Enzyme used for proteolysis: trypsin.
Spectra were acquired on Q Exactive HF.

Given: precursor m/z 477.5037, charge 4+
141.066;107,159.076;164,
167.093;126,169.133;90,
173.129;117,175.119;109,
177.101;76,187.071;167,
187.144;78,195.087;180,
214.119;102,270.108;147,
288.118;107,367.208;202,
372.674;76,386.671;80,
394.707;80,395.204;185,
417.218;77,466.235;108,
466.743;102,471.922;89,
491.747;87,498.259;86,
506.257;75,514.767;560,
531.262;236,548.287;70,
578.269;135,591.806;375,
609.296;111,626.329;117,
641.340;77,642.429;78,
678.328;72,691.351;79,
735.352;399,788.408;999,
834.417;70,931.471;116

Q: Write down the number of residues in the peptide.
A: 20 residues.

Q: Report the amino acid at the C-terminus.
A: Arginine, R.

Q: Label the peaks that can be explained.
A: 175.119: y(1), 578.269: y(6), 691.351: y(7), 788.408: y(8), 394.707: y(8)^2+, 491.747: y(10)^2+, 548.287: y(11)^2+, 591.806: y(12)^2+, 641.340: y(13)^2+, 214.119: b(2), 626.329: b(7), 609.296: b(7)-17, 395.204: internal-SLGH

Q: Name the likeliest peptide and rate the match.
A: VNINGGAVSLGHPIGMSGAR (99%)

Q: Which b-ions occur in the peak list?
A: b2 and b7.

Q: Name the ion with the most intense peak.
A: For m/z 788.408, the assignment is y(8): the last 8 residues (PIGMSGAR), charge 1+.

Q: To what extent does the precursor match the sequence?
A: The calculated value is m/z 477.5034, and the resulting error is +0.7 ppm.

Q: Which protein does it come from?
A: Acetyl-CoA acetyltransferase, mitochondrial (ACAT1, Q29RZ0), residues 369 to 388.